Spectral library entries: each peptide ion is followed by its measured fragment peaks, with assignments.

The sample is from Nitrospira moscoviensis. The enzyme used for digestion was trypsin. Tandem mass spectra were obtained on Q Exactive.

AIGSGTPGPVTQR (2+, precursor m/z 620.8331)
86.097 / 24% "immonium L/I"
101.071 / 4% "immonium Q"
107.873 / 3%
110.072 / 5%
112.788 / 3%
117.590 / 4%
120.080 / 8%
129.102 / 9%
145.060 / 4% "int. GS"
147.112 / 5%
157.133 / 68% "a2"
157.461 / 4%
159.076 / 4% "int. GT"
169.133 / 7%
175.119 / 13% "y1"
185.128 / 31% "b2"
194.401 / 3%
209.046 / 5%
215.159 / 3%
228.098 / 4%
242.149 / 6% "b3"
253.572 / 3%
285.118 / 4%
338.144 / 5%
338.453 / 3%
356.154 / 13%
377.712 / 21% "y7^2"
404.224 / 6% "y3"
419.229 / 5% "y8-18^2"
424.216 / 4%
447.741 / 6% "y9-18^2"
459.257 / 5%
469.234 / 6% "b6-18"
600.341 / 9% "y5"
657.363 / 14% "y6"
754.417 / 100% "y7"
756.407 / 5%
875.240 / 4%
912.481 / 11% "y9"
913.470 / 4%
999.511 / 7% "y10"
1038.515 / 5% "y11-18"
1056.541 / 27% "y11"
1057.528 / 12%
Probability: 99%

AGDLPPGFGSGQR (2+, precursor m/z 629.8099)
87.056 / 15%
93.051 / 12%
96.947 / 23%
101.071 / 15% "a2"
102.054 / 12%
110.071 / 65%
115.087 / 15%
120.081 / 20% "immonium F"
129.066 / 14% "b2"
129.102 / 69%
136.075 / 22%
138.462 / 13%
147.112 / 17%
153.590 / 18%
155.080 / 13% "int. PG"
175.118 / 41% "y1"
200.139 / 19%
217.136 / 48%
222.250 / 12%
244.092 / 70% "b3"
245.131 / 16%
254.441 / 13%
329.180 / 21%
365.642 / 13%
403.195 / 16% "y8^2"
451.727 / 100% "y9^2"
543.311 / 23%
548.404 / 13%
562.689 / 15%
574.566 / 12%
616.128 / 13%
675.077 / 13%
708.330 / 16% "y7"
765.661 / 12%
805.383 / 41% "y8"
902.441 / 53% "y9"
1216.571 / 12%
1262.084 / 13%
Probability: 99%